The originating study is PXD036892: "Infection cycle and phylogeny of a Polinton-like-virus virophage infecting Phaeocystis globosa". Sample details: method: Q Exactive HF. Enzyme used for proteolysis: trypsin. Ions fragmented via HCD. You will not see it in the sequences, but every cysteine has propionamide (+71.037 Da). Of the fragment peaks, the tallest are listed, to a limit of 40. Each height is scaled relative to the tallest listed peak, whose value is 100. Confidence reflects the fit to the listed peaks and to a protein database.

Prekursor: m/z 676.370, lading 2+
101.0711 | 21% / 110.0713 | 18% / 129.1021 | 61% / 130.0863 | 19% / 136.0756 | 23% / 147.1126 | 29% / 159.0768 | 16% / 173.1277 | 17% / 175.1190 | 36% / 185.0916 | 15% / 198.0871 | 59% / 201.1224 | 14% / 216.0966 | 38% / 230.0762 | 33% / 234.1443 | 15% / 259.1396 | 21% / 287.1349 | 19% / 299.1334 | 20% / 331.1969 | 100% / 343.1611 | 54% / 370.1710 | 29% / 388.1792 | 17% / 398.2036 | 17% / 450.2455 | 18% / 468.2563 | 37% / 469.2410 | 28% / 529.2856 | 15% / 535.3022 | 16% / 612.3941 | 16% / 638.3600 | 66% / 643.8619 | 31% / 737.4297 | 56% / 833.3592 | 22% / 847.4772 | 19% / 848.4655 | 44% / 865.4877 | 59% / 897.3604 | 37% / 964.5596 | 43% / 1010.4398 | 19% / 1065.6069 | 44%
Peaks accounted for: 147.1126 y1 | 234.1443 y2 | 331.1969 y3 | 468.2563 y4 | 638.3600 y6 | 737.4297 y7 | 865.4877 y8 | 964.5596 y9 | 1065.6069 y10 | 159.0768 b2 | 216.0966 b3 | 287.1349 b4 | 388.1792 b5 | 129.1021 y1-H2O | 130.0863 y1-NH3 | 450.2455 y4-H2O | 847.4772 y8-H2O | 848.4655 y8-NH3 | 198.0871 b3-H2O | 370.1710 b5-H2O | 469.2410 b6-H2O | 259.1396 a4 | 173.1277 internal-TV-CO | 185.0916 internal-PS | 201.1224 internal-TV | 101.0711 Imm-Q | 110.0713 Imm-H
Possible peptides:
  ASGATVQVGIHPSK [0.99]
Mods: none
Elemental formula: C58H98N18O19
Calculated mass: 1350.7256 Da
Intensity explained: 73%
From protein: KOW domain-containing protein (PANT1444_LOCUS5084, A0A7S0HHD8)
Stretches of unproven order: A1-S2, G9-I10